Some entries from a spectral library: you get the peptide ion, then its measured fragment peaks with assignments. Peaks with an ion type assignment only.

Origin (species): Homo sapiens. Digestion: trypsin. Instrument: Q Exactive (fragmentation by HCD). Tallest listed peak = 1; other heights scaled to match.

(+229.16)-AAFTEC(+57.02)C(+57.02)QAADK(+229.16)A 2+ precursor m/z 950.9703
(230.1698,0.615) [intact tag];(273.2113,0.178) [a1];(301.2073,0.418) [b1];(344.2485,0.168) [a2];(372.2438,0.508) [b2];(447.3130,1.000) [y2];(491.3189,0.157) [a3];(519.3120,0.222) [b3];(562.3411,0.137) [y3];(620.3605,0.126) [b4]
(633.3762,0.170) [y4];(1197.5221,0.133) [b8];(1454.6241,0.141) [b11]
Est. probability: 0.99

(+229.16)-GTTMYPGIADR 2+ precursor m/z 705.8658
(136.0757,0.128) [imm Y];(158.0923,0.133) [y1-NH3];(175.1189,0.988) [y1];(230.1699,1.000) [intact tag];(259.1967,0.073) [a1];(268.1651,0.072) [internal PGI];(273.1193,0.067) [y2-NH3];(287.1910,0.123) [b1];(339.2027,0.071) [internal PGIA];(360.2442,0.058) [a2]
(388.2379,0.059) [b2];(454.2286,0.128) [internal PGIAD];(461.2925,0.057) [a3];(489.2857,0.355) [b3];(592.3322,0.182) [a4];(611.3143,0.165) [y6-NH3];(620.3271,0.788) [b4];(628.3403,0.317) [y6];(755.3941,0.262) [a5];(783.3892,0.557) [b5]
(791.4019,0.057) [y7];(937.4610,0.337) [b7]
Est. probability: 0.99

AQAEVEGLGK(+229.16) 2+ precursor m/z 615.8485
(172.1076,0.042) [a2];(183.0768,0.274) [b2-NH3];(200.1032,0.728) [b2];(201.0871,0.294) [internal AE];(230.1702,1.000) [intact tag];(254.1136,0.067) [b3-NH3];(271.1394,0.379) [b3];(286.1390,0.045) [internal VEG];(300.1556,0.068) [internal AEV];(311.1347,0.044) [internal QAE-H2O]
(329.1459,0.059) [internal QAE];(376.2751,0.446) [y1];(400.1830,0.077) [b4];(433.2971,1.000) [y2];(546.3818,0.254) [y3];(603.4023,0.930) [y4];(714.4357,0.188) [y5-H2O];(732.4438,0.553) [y5];(831.5195,0.365) [y6];(942.5442,0.054) [y7-H2O]
(960.5527,0.052) [y7];(1031.5905,0.231) [y8]
Est. probability: 0.99

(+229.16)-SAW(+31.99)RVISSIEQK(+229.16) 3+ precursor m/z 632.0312
(159.0915,0.043) [imm W];(230.1703,1.000) [intact tag];(317.2037,0.070) [b1];(376.2761,0.705) [y1];(381.7091,0.174) [b4²⁺];(388.2398,0.188) [b2];(487.3083,0.077) [y2-NH3];(504.3358,0.264) [y2];(574.8172,0.138) [b8²⁺];(606.3091,0.328) [b3]
(615.3677,0.040) [y3-H2O];(626.0284,0.041) [p-H2O³⁺];(644.8921,0.225) [y9²⁺];(695.8820,0.127) [b10²⁺];(745.3837,0.220) [b4-NH3];(746.4626,0.098) [y4];(759.9129,0.104) [b11²⁺];(833.4971,0.100) [y5];(844.4547,0.165) [b5-NH3];(861.4739,0.105) [b5]
(920.5256,0.205) [y6];(957.5372,0.079) [b6-NH3];(1033.6080,0.114) [y7];(1132.6763,0.045) [y8];(1390.7595,0.068) [b10]
Est. probability: 0.90

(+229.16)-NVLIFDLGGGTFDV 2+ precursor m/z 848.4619
(120.0810,0.414) [imm F];(141.0660,0.025) [internal GT-H2O];(159.0764,0.041) [internal GT];(172.0715,0.020) [internal GGG];(198.0876,0.055) [internal GGT-H2O];(201.1237,0.029) [internal DL-CO];(216.0980,0.040) [internal GGT];(221.1285,0.108) [internal TF-CO];(229.1183,0.020) [internal DL];(230.1702,0.083) [intact tag]
(233.1131,0.076) [y2];(235.1077,0.096) [internal FD-CO];(249.1232,0.037) [internal TF];(263.1025,0.271) [internal FD];(273.1194,0.045) [internal GGGT];(316.2184,0.032) [a1];(344.2132,0.276) [b1];(364.1500,0.040) [internal TFD];(376.1867,0.059) [internal IFD];(380.1814,0.018) [y3]
(415.2867,0.176) [a2];(421.1720,0.019) [internal GTFD];(443.2816,0.562) [b2];(528.3709,0.070) [a3];(556.3657,0.999) [b3];(641.4551,0.065) [a4];(669.4500,0.806) [b4];(788.5229,0.032) [a5];(816.5186,0.174) [b5];(914.5202,0.027) [b6-NH3]
(931.5455,1.000) [b6];(1016.6343,0.028) [a7];(1044.6290,0.099) [b7];(1101.6510,0.086) [b8];(1158.6746,0.046) [b9];(1215.6941,0.034) [b10];(1298.7295,0.031) [b11-H2O]
Est. probability: 0.99

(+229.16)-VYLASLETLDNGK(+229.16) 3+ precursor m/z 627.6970
(173.1286,0.079) [internal SL-CO];(183.1130,0.021) [internal SL-H2O];(187.1443,0.226) [internal TL-CO];(201.1241,0.065) [internal SL];(213.0870,0.129) [internal ET-H2O];(215.1395,0.100) [internal TL];(229.1187,0.029) [internal LD];(230.1704,0.575) [intact tag];(231.0973,0.029) [internal ET];(243.1341,0.074) [internal LE]
(301.2439,0.097) [a1];(329.2389,0.284) [b1];(330.1663,0.047) [internal SLE];(376.2760,0.277) [y1];(433.2973,0.540) [y2];(464.3075,0.070) [a2];(492.3027,0.501) [b2];(530.3120,0.126) [y3-NH3];(547.3411,0.594) [y3];(577.3933,0.053) [a3]
(605.3864,0.558) [b3];(644.3577,0.073) [y4-H2O];(645.3410,0.244) [y4-NH3];(648.4300,0.025) [a4];(662.3674,0.838) [y4];(676.4235,0.648) [b4];(735.4590,0.061) [a5];(745.4456,0.741) [b5-H2O];(757.4394,0.029) [y5-H2O];(758.4252,0.050) [y5-NH3]
(763.4555,1.000) [b5];(775.4519,0.129) [y5];(858.5325,0.153) [b6-H2O];(1005.5842,0.205) [b7];(1088.6193,0.182) [b8-H2O];(1106.6261,0.059) [b8]
Est. probability: 0.99